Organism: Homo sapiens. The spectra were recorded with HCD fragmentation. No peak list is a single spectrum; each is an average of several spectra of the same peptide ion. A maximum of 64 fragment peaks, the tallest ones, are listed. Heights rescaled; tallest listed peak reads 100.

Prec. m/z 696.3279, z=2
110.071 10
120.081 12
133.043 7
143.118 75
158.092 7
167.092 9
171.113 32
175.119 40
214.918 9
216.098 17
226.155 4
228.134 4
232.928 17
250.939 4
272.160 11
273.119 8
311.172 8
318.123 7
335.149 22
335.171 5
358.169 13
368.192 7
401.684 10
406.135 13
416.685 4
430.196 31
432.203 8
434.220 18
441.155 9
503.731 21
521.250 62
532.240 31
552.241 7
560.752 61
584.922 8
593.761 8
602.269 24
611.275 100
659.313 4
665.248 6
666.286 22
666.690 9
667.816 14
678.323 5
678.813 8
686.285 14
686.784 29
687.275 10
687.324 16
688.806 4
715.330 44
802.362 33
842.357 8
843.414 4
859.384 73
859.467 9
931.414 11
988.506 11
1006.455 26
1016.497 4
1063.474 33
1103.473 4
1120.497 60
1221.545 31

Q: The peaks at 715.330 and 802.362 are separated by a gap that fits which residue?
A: Observed difference: 87.032. Matching residue: serine (S). Residue mass: 87.032.

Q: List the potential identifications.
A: GLTGGFGSHSVC[Carbamidomethyl]RG
Est. probability: 0.99
Lower-ranked matches: none

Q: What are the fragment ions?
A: 110.07 -> imm. H | 120.08 -> imm. F | 133.04 -> imm. C(cam) | 143.12 -> a2 | 171.11 -> b2 | 216.10 -> int(TGG) | 272.16 -> b3 | 311.17 -> b4-H2O | 368.19 -> b5-H2O | 401.68 -> y7^2+ | 430.20 -> y8^2+ | 503.73 -> y9^2+ | 532.24 -> y10^2+ | 552.24 -> y11-NH3^2+ | 560.75 -> y11^2+ | 602.27 -> y12-H2O^2+ | 611.28 -> y12^2+ | 659.31 -> b8-H2O | 667.82 -> y13^2+ | 687.32 -> precursor-H2O^2+ | 715.33 -> y6 | 802.36 -> y7 | 842.36 -> y8-NH3 | 859.38 -> y8 | 1006.46 -> y9 | 1063.47 -> y10 | 1103.47 -> y11-NH3 | 1120.50 -> y11 | 1221.55 -> y12

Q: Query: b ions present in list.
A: b2 and b3.

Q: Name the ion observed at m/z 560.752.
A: mz=560.752; ion=y11^2+; description=the last 11 residues (GGFGSHSVCRG), charge 2+

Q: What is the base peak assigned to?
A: What appears at m/z 611.275 is y12^2+, namely the last 12 residues (TGGFGSHSVCRG), charge 2+.

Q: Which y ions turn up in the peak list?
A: y6, y7, y8, y9, y10, y11, y12 and y13.